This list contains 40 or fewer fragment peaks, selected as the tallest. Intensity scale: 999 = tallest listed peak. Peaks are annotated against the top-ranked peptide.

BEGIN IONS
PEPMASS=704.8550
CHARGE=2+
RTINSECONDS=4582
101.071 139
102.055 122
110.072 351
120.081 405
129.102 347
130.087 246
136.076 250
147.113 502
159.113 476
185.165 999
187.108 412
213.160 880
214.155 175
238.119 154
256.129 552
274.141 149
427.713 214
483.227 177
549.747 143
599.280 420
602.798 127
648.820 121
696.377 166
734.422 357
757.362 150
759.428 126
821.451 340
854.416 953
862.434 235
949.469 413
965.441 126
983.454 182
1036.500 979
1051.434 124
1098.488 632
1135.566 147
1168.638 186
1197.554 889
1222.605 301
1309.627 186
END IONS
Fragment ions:
101.071,imm. Q
102.055,imm. E
129.102,y1-H2O+
130.087,y1-NH3+
147.113,y1+
159.113,a2+
187.108,b2+
256.129,b3-H2O+
274.141,b3+
602.798,y11-H2O++
759.428,y6+
862.434,y7+
949.469,y8+
1036.500,y9+
1135.566,y10+
1222.605,y11+
1309.627,y12+
Best match: VSSVSSCLEQLEK
Assignment confidence: very strong, 99%
Monoisotopic mass: 1407.6915 Da; Bond coverage: 8 of 12; Organism: Mus musculus; Neutral mass: 1407.695 Da; Residues the ladder does not order: L8-E12

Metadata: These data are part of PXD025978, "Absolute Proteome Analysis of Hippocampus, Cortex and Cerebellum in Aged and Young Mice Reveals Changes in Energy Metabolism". The sample was sourced from Mus musculus. Conditions of this sample: strain: C57BL/10J; extract: SDS lysate, MED FASP LysC and trypsin digest. Protein digestion was performed with trypsin. For these measurements the instrument was Q Exactive HF and fragmentation was done by HCD.